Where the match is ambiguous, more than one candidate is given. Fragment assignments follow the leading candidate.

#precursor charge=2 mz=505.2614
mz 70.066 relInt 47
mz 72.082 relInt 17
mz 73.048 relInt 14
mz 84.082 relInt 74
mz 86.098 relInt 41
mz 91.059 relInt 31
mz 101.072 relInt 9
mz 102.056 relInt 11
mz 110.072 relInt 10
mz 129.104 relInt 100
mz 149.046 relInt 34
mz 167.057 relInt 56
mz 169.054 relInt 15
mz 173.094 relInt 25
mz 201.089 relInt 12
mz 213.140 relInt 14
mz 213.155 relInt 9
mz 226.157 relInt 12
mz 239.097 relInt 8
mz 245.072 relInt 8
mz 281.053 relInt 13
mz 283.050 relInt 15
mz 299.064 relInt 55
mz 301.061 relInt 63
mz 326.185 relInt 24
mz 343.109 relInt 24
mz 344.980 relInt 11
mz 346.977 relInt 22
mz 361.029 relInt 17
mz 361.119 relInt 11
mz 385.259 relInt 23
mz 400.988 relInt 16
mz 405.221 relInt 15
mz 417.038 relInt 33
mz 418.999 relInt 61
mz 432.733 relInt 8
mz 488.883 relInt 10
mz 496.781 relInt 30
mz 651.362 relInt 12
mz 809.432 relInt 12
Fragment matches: 70.066: P immonium, 86.098: L/I immonium, 102.056: E immonium, 110.072: H immonium, 173.094: a2+, 201.089: b2+, 326.185: y5++, 385.259: y3+, 405.221: y7++, 651.362: y5+, 809.432: y7+
Interpretation: AESAHEPRL
Chance of being right: 90%
PTMs: none; Chemical formula: C42H68N14O15; Calculated monoisotopic mass: 1008.4989 Da; Precursor mass error: +9.3 ppm; Cleavages seen: 3 of 8; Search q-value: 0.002; Protein's organism: Homo sapiens; Measured neutral mass: 1008.508 Da

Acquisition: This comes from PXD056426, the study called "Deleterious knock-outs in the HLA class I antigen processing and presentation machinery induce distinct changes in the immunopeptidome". The analysed material came from Homo sapiens. Sample conditions: strain: HAP1; material: cultured cells; extract: HLA class I immunopeptides (W6/32 immunoprecipitation). The samples were not digested with a protease. These are HCD spectra acquired on Q Exactive HF.